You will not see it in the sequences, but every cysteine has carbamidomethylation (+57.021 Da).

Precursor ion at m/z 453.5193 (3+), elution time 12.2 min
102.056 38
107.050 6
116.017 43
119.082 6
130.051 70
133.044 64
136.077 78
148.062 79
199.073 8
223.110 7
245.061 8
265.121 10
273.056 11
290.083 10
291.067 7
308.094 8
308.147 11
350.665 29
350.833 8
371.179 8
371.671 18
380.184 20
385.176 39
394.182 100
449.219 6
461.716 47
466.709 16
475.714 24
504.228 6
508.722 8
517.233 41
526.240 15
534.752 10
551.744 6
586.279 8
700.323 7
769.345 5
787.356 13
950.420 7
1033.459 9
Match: YERHNSYTCE (99%)
Molecular formula: C56H79N17O21S
Calculated mass: 1357.5357 Da
Share of listed intensity explained: 74%
Measured neutral mass: 1357.536 Da
Assigned peaks: y1 at 148.06, y2 at 308.09, b3 at 449.22, b4 at 586.28, b5 at 700.32, b5²⁺ at 350.67, b6 at 787.36, b6²⁺ at 394.18, b7 at 950.42, b7²⁺ at 475.71, b8²⁺ at 526.24, y1-H2O at 130.05, y2-H2O at 290.08, b6-H2O at 769.35, b6-H2O²⁺ at 385.18, b7-H2O²⁺ at 466.71, b8-H2O at 1033.46, b8-H2O²⁺ at 517.23, a2 at 265.12, imm E at 102.06, imm C(cam) at 133.04, imm Y at 136.08

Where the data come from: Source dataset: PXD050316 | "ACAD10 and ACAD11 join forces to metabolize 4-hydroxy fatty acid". Organism: Homo sapiens. The sample: material: cell lysate affinity pull-down; extract: anti-HA pull-down. Digestion enzyme: Glu-C. These are HCD spectra acquired on Orbitrap Fusion Lumos.